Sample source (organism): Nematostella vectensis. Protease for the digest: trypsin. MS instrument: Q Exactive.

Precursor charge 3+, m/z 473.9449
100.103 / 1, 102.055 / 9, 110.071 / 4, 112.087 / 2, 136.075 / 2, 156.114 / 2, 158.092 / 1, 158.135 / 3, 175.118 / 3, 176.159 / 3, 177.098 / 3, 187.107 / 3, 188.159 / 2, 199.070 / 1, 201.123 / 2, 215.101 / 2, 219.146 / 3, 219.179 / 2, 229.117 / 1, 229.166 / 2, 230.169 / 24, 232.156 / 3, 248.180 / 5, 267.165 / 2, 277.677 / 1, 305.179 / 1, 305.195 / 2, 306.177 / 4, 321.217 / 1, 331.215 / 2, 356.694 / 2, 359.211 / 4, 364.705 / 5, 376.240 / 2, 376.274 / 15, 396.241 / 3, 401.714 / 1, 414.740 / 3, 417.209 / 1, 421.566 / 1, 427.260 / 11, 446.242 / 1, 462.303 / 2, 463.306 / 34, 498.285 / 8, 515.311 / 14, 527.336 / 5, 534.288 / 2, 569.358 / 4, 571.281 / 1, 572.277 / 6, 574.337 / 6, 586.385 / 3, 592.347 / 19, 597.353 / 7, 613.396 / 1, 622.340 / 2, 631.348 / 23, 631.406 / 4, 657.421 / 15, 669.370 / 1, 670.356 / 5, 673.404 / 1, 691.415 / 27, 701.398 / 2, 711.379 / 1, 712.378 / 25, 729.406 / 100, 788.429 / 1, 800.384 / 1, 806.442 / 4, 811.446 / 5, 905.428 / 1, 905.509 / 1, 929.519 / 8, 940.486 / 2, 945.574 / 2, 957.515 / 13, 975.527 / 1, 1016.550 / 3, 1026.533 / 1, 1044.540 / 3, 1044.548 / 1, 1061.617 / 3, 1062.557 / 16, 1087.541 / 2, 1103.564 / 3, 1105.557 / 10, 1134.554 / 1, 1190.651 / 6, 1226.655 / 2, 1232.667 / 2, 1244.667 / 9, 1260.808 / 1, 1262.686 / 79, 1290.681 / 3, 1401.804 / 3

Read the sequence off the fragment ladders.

Precursor: m/z 473.9449; charge: 3+; neutral mass: 1418.813 Da.

y series from the C-terminal end, starting value H2O + H+ (19.018):
y1 376.274: +357.256 = K(+229.16)
y2 463.306: +87.032 = S
y3 592.347: +129.041 = E
y4 691.415: +99.068 = V
y5 806.442: +115.027 = D
y6 905.509: +99.067 = V
y7 1061.617: +156.108 = R
Delta (MH+ - last y): 358.20 = E with the terminal +229.16

The b ladder begins at 1.007 (a proton) and is read from the N-terminus:
b1 359.211: +358.204 = E with the terminal +229.16
b2 515.311: +156.100 = R
b4 729.406: +214.095 = a mass that would fit D + V
b6 957.515: +228.109 = a mass that would fit D + L/I, or E + V, or M + P
b7 1044.548: +87.033 = S
Beyond the last b ion, up to the whole peptide (MH+, less water): 357.26 = K(+229.16)

With a calculated mass of 1418.813 Da, [TMT6plex]-ERVDVESK[TMT6plex] is the matched peptide.

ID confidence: very high
Fragment matches: {"102.055": "immonium E", "112.087": "immonium R-NH3", "187.107": "internal-VD-CO", "201.123": "internal-VE-CO", "215.101": "internal-VD", "229.117": "internal-VE", "230.169": "tag ion", "232.156": "y2^2+", "331.215": "a1", "356.694": "b4-NH3^2+", "359.211": "b1", "376.274": "y1", "414.740": "b5^2+", "463.306": "y2", "498.285": "b2-NH3", "515.311": "b2", "574.337": "y3-H2O", "586.385": "a3", "592.347": "y3", "597.353": "b3-NH3", "673.404": "y4-H2O", "691.415": "y4", "712.378": "b4-NH3", "729.406": "b4", "788.429": "y5-H2O", "806.442": "y5", "811.446": "b5-NH3", "905.509": "y6", "929.519": "a6", "940.486": "b6-NH3", "957.515": "b6", "1016.550": "a7", "1026.533": "b7-H2O", "1044.548": "b7", "1061.617": "y7"}